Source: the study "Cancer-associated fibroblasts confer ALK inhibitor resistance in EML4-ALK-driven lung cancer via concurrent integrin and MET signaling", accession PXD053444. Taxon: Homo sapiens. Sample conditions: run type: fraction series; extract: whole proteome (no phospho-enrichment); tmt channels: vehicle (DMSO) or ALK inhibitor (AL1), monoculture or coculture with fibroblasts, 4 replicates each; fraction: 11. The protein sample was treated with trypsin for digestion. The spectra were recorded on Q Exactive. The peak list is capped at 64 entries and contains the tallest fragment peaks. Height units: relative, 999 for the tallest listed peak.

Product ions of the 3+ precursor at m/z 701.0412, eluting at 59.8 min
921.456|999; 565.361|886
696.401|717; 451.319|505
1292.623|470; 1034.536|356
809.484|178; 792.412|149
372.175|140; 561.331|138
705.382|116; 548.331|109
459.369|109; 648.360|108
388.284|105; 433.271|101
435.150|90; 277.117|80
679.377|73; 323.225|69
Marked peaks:
- 451.319: y1
- 565.361: y2
- 696.401: y3
- 809.484: y4
- 433.271: b1
- 561.331: b2
- 648.360: b3
- 705.382: b4
- 792.412: b5
- 921.456: b6
- 1034.536: b7
- 1292.623: b9
- 548.331: y2-NH3
- 679.377: y3-NH3
- 372.175: int. ELE
Top hit: (tmtpro)-QQSGSELEELMNK(tmtpro)
How sure: near certain
PTMs: a TMTpro tag on the N-terminus and a TMTpro tag on K13
Explained intensity: 92%
Bond coverage: 11 of 12
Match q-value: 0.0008
From protein: Epidermal growth factor receptor kinase substrate 8-like protein 2 (EPS8L2, Q9H6S3)
Order taken from the database: none